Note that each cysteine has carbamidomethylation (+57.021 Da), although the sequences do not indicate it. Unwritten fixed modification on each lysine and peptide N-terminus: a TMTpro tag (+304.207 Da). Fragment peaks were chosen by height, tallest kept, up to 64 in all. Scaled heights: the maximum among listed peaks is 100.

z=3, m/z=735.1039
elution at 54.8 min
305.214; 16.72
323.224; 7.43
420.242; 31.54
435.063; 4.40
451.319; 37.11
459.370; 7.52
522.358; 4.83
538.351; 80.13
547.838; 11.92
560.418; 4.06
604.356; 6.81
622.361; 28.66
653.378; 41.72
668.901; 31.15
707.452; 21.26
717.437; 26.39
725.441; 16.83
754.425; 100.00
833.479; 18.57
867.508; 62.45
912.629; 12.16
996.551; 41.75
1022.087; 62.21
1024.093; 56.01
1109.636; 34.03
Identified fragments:
- y_4, 754.43
- y_2, 538.35
- y_5, 867.51
- y_6, 996.55
- y_3, 653.38
- y_1, 451.32
- y_7, 1109.64
- b_1, 420.24
- b_6++, 668.90
- b_9++, 833.48
- b_7++, 725.44
- intact tag, 305.21
- b_4++, 547.84
Putative peptide: DKLELEITDSK
Estimated probability: 99%
Monoisotopic mass: 2202.2929 Da | Precursor mass error: -1.4 ppm | Explained intensity: 68% | Bonds covered: 8 of 10 | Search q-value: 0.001 | Source protein: General vesicular transport factor p115 (USO1, O60763) | Location: 893-903 | Taxon: Homo sapiens | Neutral mass: 2202.290 Da

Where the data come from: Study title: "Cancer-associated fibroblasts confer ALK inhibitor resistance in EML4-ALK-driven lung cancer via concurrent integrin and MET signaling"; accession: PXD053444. The sample analysed here came from Homo sapiens. Urea lysis, reduction/alkylation, Lys-C digestion, TMTpro 16-plex labelling, pooling, high-pH reversed-phase fractionation into 24 concatenated fractions; nanoLC C18 120-min gradient, Q Exactive HF-X, top-20 DDA.